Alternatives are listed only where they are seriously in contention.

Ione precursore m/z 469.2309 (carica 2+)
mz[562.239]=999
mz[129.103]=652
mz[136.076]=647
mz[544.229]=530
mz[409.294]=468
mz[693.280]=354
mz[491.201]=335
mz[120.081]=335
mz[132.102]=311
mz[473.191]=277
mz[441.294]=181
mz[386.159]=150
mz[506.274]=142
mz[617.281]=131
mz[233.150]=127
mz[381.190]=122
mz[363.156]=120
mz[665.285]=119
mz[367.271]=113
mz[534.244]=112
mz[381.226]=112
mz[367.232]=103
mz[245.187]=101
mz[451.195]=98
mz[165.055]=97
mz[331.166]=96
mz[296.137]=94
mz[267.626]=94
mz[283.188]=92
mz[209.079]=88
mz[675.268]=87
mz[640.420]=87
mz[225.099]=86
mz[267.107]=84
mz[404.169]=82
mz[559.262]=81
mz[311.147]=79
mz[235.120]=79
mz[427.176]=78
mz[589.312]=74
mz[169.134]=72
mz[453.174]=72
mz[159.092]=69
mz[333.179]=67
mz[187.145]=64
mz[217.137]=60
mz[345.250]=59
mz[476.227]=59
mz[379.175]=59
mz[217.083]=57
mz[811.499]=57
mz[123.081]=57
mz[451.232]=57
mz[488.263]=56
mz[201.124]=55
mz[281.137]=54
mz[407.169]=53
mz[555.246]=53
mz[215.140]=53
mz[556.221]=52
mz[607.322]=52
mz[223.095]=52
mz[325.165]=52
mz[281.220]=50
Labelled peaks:
- 132.102: y1
- 245.187: y2
- 267.107: b2
- 404.169: b3
- 491.201: b4
- 562.239: b5
- 693.280: b6
- 386.159: b3-18
- 473.191: b4-18
- 544.229: b5-18
- 675.268: b6-18
- 534.244: a5
- 665.285: a6
- 296.137: internal-HSA
- 427.176: internal-HSAM
Candidate: HEHSAMLL
Certainty: secure
Next best: none
PTMs: none; Formula: C40H64N12O12S; Precursor mass error: -1.6 ppm; Share of listed intensity explained: 39%; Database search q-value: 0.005; Taxon: Homo sapiens; Observed mass: 936.447 Da; Residues the ladder does not order: H1-E2

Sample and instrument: The sample was sourced from Homo sapiens. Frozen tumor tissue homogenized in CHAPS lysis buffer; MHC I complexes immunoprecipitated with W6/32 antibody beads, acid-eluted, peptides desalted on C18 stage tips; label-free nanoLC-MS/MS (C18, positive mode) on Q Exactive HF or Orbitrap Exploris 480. Sample details: material: lung tumor tissue; clinical group: non-small cell lung carcinoma; extract: MHC class I immunoprecipitation (W6/32), eluted peptides. Keep in mind that nobody digested this sample with a protease before measuring it.